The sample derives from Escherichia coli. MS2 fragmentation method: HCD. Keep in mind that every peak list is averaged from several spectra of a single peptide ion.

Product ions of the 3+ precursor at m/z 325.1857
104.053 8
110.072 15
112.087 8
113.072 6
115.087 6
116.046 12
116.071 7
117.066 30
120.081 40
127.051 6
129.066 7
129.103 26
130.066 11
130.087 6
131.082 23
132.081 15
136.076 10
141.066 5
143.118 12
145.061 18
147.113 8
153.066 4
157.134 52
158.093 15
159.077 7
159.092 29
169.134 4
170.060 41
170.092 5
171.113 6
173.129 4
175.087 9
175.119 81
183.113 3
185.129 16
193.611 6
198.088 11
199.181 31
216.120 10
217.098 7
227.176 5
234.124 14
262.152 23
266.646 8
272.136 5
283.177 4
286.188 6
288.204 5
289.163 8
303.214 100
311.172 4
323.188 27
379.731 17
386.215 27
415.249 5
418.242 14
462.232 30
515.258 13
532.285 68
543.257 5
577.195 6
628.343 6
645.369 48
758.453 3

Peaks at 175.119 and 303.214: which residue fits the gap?
The gap amounts to 128.095; the matching residue is lysine (K) at residue mass 128.095.

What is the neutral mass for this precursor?
Applying (m/z − 1.00728) × 3 yields 972.535 Da.

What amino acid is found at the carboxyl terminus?
R (arginine).

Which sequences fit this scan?
GSALINDKR
Confidence: 99%

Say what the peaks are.
175.119 y1 | 303.214 y2 | 418.242 y3 | 532.285 y4 | 266.646 y4 2+ | 645.369 y5 | 323.188 y5 2+ | 758.453 y6 | 379.731 y6 2+ | 415.249 y7 2+ | 145.061 b2 | 158.093 y1-NH3 | 286.188 y2-NH3 | 515.258 y4-NH3 | 628.343 y5-NH3 | 127.051 b2-H2O | 198.088 b3-H2O | 311.172 b4-H2O | 117.066 a2 | 131.082 int(SA-CO) | 141.066 int(SA-H2O) | 157.134 int(AL-CO) | 159.077 int(SA) | 185.129 int(AL) | 199.181 int(LI-CO) | 227.176 int(LI) | 112.087 imm R-NH3

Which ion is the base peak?
The peak at m/z 303.214 is y2: the last 2 residues (KR), charge 1+.

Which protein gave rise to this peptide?
Aspartate aminotransferase (aspC, P00509), residues 86 to 94.

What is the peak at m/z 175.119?
m/z 175.119, ion y1, the last residue (R), charge 1+.